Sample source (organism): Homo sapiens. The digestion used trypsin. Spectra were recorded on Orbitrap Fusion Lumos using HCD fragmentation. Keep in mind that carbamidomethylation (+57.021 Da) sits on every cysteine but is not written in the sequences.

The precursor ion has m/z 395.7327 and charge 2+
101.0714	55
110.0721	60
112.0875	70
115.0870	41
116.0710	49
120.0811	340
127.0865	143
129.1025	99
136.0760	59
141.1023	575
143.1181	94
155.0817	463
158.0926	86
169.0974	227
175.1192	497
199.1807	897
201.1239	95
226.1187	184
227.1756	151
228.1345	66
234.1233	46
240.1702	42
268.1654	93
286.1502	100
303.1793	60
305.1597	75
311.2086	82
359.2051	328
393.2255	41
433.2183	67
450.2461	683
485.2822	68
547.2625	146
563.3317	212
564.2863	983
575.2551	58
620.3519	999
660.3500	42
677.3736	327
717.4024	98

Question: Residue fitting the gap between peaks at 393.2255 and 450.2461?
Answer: The gap amounts to 57.0206; the matching residue is glycine (G) at residue mass 57.0215.

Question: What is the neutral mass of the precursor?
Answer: With 1.00728 as the proton mass, (m/z − 1.00728) × 2 = 789.451 Da.

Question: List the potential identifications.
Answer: ILNGAFR (prob. 0.99)

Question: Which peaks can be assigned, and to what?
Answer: imm(R-17) = 112.0875, imm(F) = 120.0811, y1-17 = 158.0926, y1 = 175.1192, a2 = 199.1807, b2 = 227.1756, internal LN = 228.1345, y2-17 = 305.1597, y3 = 393.2255, y4-17 = 433.2183, y4 = 450.2461, y5-17 = 547.2625, y5 = 564.2863, y6-17 = 660.3500, y6 = 677.3736

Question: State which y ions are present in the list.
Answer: y1, y3, y4, y5 and y6.

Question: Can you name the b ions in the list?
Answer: b2.

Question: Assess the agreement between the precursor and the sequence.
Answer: +1.4 ppm, based on a calculated m/z of 395.7321.

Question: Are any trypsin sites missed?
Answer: Zero missed sites.